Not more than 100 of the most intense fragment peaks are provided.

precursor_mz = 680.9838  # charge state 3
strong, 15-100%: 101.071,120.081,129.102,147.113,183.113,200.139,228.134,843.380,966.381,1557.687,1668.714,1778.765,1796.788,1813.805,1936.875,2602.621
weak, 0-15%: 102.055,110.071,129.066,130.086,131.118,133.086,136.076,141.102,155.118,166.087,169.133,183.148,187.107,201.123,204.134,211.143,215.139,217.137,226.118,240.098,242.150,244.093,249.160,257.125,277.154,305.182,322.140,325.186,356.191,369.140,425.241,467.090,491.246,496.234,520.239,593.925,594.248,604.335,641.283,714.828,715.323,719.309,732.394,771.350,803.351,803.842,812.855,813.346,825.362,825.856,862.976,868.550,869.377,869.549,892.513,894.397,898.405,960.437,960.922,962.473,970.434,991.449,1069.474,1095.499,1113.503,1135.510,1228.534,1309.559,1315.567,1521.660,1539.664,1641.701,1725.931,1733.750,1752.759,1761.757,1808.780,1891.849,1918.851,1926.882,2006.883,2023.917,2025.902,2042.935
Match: NLQQEISDLTEQLGETGK and a calcium ion in place of two protons (+37.947 Da), position not fixed by the fragments
Certainty: 0.45
Next best: NLQQEISDLTEQIGETGK, carrying a calcium ion in place of two protons (+37.947 Da) at an undetermined site 0.45
The sequence fits with Ile and with Leu.
Explained peaks for the leading candidate: 101.071 = imm. Q, 102.055 = imm. E, 129.102 = y1-H2O, 130.086 = y1-NH3, 147.113 = y1, 183.113 = internal IS-H2O, 187.107 = y2-NH3, 200.139 = a2, 201.123 = internal IS, 204.134 = y2, 215.139 = internal LT, 228.134 = b2, 242.150 = internal LQ, 257.125 = internal QQ, 305.182 = y3, 356.191 = b3, 491.246 = y5, 604.335 = y6, 714.828 = y13++, 732.394 = y7, 843.380 = y15++, 898.405 = y16-H2O++, 962.473 = y9, 966.381 = b8, 1228.534 = y11, 1309.559 = b11, 1315.567 = y12, 1539.664 = y14-H2O, 1557.687 = y14, 1668.714 = y15-NH3, 1796.788 = y16-NH3, 1813.805 = y16, 1926.882 = y17

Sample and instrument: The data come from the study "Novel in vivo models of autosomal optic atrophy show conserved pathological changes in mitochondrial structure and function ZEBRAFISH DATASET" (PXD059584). The analysed material came from Danio rerio. Conditions of this sample: material: larval heads. Digestion enzyme: trypsin. Acquisition was done on Q Exactive. Charge deconvolution was applied to those fragments whose charge was readable.